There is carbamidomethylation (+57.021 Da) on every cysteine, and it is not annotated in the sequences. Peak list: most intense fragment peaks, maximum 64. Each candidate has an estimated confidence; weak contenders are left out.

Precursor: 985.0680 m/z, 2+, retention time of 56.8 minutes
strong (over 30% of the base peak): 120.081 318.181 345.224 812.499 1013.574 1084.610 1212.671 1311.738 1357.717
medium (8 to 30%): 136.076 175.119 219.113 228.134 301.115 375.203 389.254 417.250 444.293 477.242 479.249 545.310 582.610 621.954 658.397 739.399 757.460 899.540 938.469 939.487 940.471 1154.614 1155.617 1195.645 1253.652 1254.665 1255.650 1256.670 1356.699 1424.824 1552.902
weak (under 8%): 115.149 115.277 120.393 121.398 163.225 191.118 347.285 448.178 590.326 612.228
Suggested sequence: GIFVQLVQANSPASLVGLR
Assignment confidence: confident
PTMs: none | Error: +2.9 ppm | Protein: Syntenin-1 (SDCBP, O00560) | Taxon: Homo sapiens | Precursor neutral mass: 1968.121 Da
Fragment assignments: 120.08 (imm F) | 175.12 (y1) | 228.13 (internal-VQ) | 318.18 (b3) | 345.22 (y3) | 375.20 (internal-FVQ) | 389.25 (a4) | 417.25 (b4) | 444.29 (y4) | 545.31 (b5) | 658.40 (b6) | 757.46 (b7) | 812.50 (y8) | 899.54 (y9) | 1013.57 (y10) | 1084.61 (y11) | 1195.65 (y12-17) | 1212.67 (y12) | 1311.74 (y13) | 1424.82 (y14)

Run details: Taxon: Homo sapiens. How were the ions fragmented? By HCD.